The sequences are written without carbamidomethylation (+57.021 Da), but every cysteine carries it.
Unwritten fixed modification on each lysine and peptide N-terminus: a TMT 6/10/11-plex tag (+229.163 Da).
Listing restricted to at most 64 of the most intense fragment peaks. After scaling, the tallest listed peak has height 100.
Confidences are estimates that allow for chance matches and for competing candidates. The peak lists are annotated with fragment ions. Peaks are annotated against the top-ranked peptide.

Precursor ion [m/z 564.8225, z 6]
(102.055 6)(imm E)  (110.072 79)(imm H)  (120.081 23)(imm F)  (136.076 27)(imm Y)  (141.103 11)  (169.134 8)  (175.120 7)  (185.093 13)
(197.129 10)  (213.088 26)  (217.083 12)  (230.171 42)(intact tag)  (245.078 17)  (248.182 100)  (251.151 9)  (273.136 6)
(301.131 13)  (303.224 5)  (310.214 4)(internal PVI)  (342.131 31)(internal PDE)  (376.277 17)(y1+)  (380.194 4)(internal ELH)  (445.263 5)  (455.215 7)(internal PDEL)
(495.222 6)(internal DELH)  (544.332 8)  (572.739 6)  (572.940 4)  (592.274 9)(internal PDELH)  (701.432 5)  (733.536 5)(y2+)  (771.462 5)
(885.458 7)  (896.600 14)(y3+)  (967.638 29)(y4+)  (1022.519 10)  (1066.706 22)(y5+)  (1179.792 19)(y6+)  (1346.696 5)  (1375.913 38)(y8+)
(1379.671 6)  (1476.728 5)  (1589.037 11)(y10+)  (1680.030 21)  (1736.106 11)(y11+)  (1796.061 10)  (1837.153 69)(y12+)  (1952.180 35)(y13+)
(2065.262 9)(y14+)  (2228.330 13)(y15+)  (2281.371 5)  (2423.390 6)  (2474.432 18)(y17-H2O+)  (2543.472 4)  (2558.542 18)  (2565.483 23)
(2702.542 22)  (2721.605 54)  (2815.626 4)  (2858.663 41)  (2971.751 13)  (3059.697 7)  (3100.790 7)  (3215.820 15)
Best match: APDELHYTYLDTFGRPVIVAYKK, probability 0.99
Mods: only the fixed ones
Molecular formula: C151[13C]12H250N33[15N]3O41
Precursor error: +0.5 ppm
Species: Homo sapiens

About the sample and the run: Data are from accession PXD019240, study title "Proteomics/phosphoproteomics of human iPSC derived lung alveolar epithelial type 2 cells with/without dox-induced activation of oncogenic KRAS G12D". Organism of origin: Homo sapiens. Sample details: strain: iPSC line with NKX2-1 GFP and SFTPC tdTomato reporters; material: iPSC-derived alveolar epithelial type 2 cells; genotype: doxycycline-inducible KRAS G12D in AAVS1; extract: whole proteome; tmt mix: doxycycline vs vehicle. Proteins were cut into peptides with trypsin. Spectra from Q Exactive HF-X. These are deconvoluted peaks, so an ion of higher charge, the precursor included, can appear at its 1+ m/z.